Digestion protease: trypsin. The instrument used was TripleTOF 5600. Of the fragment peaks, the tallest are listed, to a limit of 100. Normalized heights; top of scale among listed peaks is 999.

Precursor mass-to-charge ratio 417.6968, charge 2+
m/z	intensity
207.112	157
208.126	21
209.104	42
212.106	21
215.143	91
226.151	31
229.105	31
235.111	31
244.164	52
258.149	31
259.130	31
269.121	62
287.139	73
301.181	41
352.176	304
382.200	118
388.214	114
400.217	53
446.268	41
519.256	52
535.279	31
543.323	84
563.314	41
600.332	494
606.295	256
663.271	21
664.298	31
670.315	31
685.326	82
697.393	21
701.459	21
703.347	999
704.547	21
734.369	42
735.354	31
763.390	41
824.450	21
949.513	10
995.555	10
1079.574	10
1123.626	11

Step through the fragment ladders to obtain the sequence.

Precursor: m/z 417.6968; charge: 2+; neutral mass: 833.379 Da.

y series, read from the C-terminus, starting from water plus a proton (19.018):
y2 244.164: +225.146 = a gap, perhaps K + P
y3 301.181: +57.017 = G
y4 388.214: +87.033 = S
y5 519.256: +131.042 = M
y6 606.295: +87.039 = S
y7 703.347: +97.052 = P
Going from the last y ion to the whole peptide (MH+): 131.04 = M

These singly charged ions give only part of the sequence: MPSMSG{225.146}.

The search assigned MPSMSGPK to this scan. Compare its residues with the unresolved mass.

225.146 Da is PK, whose residues add up to 225.148.
The peptide's calculated mass is 833.378 Da.

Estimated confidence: 99%
Assignments: {"y2": 244.164, "y3": 301.181, "y7(2+)": 352.176, "y4": 388.214, "y5": 519.256, "y6": 606.295, "y7-H2O": 685.326, "y7": 703.347}